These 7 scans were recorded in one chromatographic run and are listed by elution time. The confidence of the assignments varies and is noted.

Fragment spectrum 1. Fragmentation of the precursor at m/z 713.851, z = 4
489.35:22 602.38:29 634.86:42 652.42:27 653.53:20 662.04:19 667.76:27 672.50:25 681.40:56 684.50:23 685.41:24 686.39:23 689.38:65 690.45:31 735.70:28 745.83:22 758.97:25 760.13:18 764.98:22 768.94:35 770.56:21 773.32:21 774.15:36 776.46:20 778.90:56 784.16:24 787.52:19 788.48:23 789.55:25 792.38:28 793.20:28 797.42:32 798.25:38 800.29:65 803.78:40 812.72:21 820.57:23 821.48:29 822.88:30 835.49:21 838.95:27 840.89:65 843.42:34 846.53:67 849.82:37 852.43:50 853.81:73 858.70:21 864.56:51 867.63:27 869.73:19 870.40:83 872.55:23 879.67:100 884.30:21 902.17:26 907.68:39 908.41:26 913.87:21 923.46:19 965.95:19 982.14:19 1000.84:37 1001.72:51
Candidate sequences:
1. DEAESGRIQAKN[Deamidated]HLESYAYSLRNSL	50%
2. DEAESGRIQ[Deamidated]AKNHLESYAYSLRNSL	30%
3. DEAESGR[Deamidated]IQAKNHLESYAYSLRNSL	5%
Too few site-determining ions to place the modification firmly.
Protein: Probable heat shock protein ssa2 (ssa2, O59855)
Fragment ions for the leading candidate: 489.35 -> y4, 602.38 -> y5, 689.38 -> y6, 852.43 -> y7, 923.46 -> y8, 846.53 -> y22^3, 870.40 -> y23^3, 1000.84 -> b18^2, 840.89 -> b15^2 or b22^3, 690.45 -> y6 isotope

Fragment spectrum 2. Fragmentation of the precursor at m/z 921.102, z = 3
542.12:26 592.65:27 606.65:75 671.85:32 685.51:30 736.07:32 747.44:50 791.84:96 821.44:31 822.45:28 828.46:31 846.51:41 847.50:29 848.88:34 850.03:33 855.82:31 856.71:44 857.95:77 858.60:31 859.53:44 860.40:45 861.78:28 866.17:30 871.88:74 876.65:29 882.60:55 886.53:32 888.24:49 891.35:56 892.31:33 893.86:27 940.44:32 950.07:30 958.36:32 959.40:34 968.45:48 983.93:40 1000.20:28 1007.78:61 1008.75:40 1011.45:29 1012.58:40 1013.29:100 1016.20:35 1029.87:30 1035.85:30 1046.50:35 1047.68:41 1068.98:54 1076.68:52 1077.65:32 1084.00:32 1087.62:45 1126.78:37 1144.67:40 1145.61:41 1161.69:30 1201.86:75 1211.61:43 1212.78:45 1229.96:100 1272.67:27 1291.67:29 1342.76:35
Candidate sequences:
1. DIIRGEHFNEMKEDSIVC[Carbamidomethyl]NIGHF as its M+1 isotope	99%
Share of listed intensity explained: 35%
Protein: Adenosylhomocysteinase (pi047, O13639)
Fragment ions: 747.44 -> y6, 846.51 -> y7, 959.40 -> y8, 1046.50 -> y9, 1161.69 -> y10, 821.44 -> b7, 968.45 -> b8, 542.12 -> b9^2, 1211.61 -> b10, 1342.76 -> b11, 671.85 -> b11^2, 736.07 -> b12^2, 857.95 -> b14^2, 958.36 -> b16^2, 1007.78 -> b17^2, 1087.62 -> b18^2, 1144.67 -> b19^2, 1229.96 -> b21^2, 828.46 -> y7-18, 1272.67 -> y11-18, 876.65 -> y22-18^3, 592.65 -> y15-18^3 or y15-17^3, 847.50 -> y7 isotope

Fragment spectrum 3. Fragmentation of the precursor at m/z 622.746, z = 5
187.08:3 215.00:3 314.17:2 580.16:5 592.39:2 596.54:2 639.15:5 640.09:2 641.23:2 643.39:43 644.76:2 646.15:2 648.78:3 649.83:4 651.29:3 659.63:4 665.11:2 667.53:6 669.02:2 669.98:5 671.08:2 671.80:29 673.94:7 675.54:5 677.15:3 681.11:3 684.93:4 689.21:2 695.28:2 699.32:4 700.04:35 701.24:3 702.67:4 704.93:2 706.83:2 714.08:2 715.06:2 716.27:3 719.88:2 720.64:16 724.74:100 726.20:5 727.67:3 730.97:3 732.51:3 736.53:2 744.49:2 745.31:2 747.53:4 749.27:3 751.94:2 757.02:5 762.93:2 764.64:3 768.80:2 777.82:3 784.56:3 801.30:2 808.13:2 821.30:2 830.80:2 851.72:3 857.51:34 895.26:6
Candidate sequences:
1. DVVIIPAGVPRKPGMTRDDLFATNASIVR as its M+1 isotope	75%
2. IEALRRC[Carbamidomethyl]QYKFPGQQRIIVSKKWGF as its M+1 isotope	10%
More than one sequence is compatible with the scan.
Fragment ions for the leading candidate: 857.51 -> y24^3, 215.00 -> b2, 314.17 -> b3, 671.80 -> b13^2, 700.04 -> b14^2, 187.08 -> a2

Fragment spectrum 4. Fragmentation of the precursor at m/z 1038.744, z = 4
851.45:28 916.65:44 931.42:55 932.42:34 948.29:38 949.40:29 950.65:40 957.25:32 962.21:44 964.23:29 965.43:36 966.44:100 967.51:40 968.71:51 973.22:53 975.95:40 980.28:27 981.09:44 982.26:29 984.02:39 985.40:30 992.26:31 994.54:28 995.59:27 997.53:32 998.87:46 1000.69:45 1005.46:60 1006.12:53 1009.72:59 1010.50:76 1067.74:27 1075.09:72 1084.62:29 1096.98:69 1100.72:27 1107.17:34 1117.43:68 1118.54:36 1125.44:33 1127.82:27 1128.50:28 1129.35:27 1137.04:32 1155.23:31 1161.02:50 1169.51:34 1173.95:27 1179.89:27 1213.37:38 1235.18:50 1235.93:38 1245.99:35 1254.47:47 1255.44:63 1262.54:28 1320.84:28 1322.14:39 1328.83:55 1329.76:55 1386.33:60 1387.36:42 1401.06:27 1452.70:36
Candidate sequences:
1. DHC[Carbamidomethyl]AKKLLPWMDGMFEADEAYFKIHGEPLFSSHML as its M+1 isotope	90%
Share of listed intensity explained: 24%
Protein: Fructose-bisphosphate aldolase (fba1, P36580)
Fragment ions: 931.42 -> y8, 1117.43 -> y10, 1254.47 -> y11, 1161.02 -> y20^2, 1386.33 -> y24^2, 966.44 -> b8, 980.28 -> b16^2, 1173.95 -> b20^2, 994.54 -> y17-18^2, 1328.83 -> y23^2 or b22^2, 932.42 -> y8 isotope, 967.51 -> b8 isotope, 1118.54 -> y10 isotope

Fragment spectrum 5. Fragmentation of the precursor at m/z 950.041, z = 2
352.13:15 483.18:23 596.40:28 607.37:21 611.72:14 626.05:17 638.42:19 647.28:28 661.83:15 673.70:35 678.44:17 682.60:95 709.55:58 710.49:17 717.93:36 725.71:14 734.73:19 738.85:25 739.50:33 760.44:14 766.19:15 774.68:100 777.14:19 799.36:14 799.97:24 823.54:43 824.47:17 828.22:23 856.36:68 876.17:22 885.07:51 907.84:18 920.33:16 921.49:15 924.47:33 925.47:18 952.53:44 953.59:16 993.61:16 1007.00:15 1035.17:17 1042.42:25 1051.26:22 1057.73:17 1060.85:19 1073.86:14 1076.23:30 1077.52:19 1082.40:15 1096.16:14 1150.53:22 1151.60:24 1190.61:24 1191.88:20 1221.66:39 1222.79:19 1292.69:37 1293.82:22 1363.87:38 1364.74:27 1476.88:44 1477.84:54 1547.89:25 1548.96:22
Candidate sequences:
1. NVLRIINEPTAAAIAYGL	99%
Share of listed intensity explained: 47%
Fragment ions: 352.13 -> y3, 607.37 -> y6, 678.44 -> y7, 1190.61 -> y12, 483.18 -> b4, 596.40 -> b5, 709.55 -> b6, 823.54 -> b7, 952.53 -> b8, 1150.53 -> b10, 1221.66 -> b11, 1292.69 -> b12, 1363.87 -> b13, 682.60 -> b13^2, 1476.88 -> b14, 1547.89 -> b15, 774.68 -> b15^2, 710.49 -> b6 isotope, 824.47 -> b7 isotope, 953.59 -> b8 isotope, 1222.79 -> b11 isotope, 1293.82 -> b12 isotope, 1364.74 -> b13 isotope, 1548.96 -> b15 isotope

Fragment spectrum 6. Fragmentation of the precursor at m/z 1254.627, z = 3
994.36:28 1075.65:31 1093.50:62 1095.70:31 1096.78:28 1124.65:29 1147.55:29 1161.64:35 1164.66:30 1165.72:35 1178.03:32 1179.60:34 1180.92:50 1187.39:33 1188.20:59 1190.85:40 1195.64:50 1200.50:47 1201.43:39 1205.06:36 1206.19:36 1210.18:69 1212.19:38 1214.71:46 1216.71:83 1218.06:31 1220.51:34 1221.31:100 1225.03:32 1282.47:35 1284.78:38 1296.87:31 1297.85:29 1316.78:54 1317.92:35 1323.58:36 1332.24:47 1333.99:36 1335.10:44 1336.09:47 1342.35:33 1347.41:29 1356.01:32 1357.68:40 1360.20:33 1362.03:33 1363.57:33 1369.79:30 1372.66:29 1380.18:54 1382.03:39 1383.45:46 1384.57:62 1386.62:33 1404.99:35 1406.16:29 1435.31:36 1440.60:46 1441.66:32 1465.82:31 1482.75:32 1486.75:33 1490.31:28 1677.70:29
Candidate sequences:
1. DYKTC[Carbamidomethyl]NVLVAIEQQSPDIAQGLHYEKALEELGAG as its M+2 isotope	90%
Share of listed intensity explained: 16%
Protein: S-adenosylmethionine synthase (sam1, O60198)
Fragment ions: 1179.60 -> y11, 1316.78 -> y12, 1486.75 -> y14, 1440.60 -> y27^2, 1677.70 -> y31^2, 994.36 -> b8, 1093.50 -> b9, 1164.66 -> b10, 1372.66 -> b24^2, 1147.55 -> b10-17, 1317.92 -> y12 isotope

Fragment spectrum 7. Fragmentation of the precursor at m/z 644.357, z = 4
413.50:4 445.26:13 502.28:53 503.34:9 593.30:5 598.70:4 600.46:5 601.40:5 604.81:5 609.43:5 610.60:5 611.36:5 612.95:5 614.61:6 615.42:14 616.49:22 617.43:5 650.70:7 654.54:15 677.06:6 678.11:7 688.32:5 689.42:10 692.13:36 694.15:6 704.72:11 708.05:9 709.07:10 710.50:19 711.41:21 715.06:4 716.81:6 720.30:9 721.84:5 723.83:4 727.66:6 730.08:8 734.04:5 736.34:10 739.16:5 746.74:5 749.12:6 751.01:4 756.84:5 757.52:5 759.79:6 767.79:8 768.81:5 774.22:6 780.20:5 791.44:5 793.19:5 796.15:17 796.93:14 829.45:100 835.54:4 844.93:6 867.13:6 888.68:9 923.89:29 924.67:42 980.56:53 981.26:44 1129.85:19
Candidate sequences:
1. [Delta:H(2)C(2)]-DYFSKALENPARPFLAILGGAKVA	65%
Fragment ions: 445.26 -> y5, 502.28 -> y6, 615.42 -> y7, 888.68 -> b15^2, 923.89 -> b16^2, 616.49 -> b16^3, 1129.85 -> b21^2, 796.15 -> b22^3, 829.45 -> b23^3, 711.41 -> y8-17, 720.30 -> b6-18, 692.13 -> b18^3 or y14^2, 980.56 -> b8 or b17^2, 503.34 -> y6 isotope

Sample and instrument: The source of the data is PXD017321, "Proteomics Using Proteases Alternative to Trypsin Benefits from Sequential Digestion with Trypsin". The material is from Schizosaccharomyces pombe OY26. Instrument: LTQ Orbitrap Elite (fragmentation by CID). MS2 resolution: low (0.5 m/z tolerance).